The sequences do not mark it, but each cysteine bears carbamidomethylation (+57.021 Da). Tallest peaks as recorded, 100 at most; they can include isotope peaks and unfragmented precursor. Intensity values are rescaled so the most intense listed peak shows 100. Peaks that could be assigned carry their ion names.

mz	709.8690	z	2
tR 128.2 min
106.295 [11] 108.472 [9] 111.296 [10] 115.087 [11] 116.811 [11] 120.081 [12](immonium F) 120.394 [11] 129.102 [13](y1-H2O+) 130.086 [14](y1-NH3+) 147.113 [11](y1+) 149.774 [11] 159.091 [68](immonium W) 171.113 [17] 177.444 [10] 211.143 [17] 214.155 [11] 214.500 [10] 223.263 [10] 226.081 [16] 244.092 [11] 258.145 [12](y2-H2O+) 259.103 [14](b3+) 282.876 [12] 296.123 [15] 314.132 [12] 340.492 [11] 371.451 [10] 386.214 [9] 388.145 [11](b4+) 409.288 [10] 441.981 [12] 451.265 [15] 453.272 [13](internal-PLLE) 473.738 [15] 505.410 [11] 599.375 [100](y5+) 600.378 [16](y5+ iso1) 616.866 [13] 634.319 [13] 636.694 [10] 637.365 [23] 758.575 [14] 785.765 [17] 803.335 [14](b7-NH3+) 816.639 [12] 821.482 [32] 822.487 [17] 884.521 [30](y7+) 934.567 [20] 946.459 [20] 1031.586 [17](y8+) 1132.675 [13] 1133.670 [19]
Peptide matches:
  SGNEFWVPLLEK: 90%
Elemental formula: C67H99N15O19
Theoretical neutral mass: 1417.7242 Da
Error: -0.5 ppm
Intensity explained: 40%
Cleavages seen: 5 of 11
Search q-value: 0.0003
From protein: Calpain-1 catalytic subunit-like (LOC115594561, A0A671TZG3)
Residues: 178-189
Stretches of unproven order: S1-N3, W6-V7, P8-E11

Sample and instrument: Organism: Sparus aurata. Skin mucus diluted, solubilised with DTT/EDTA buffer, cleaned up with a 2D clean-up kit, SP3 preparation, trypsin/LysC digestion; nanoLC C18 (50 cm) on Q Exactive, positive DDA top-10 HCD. Recorded for this sample: material: skin mucus; treatment: hypoxia. Protease used: trypsin. Source instrument: Q Exactive.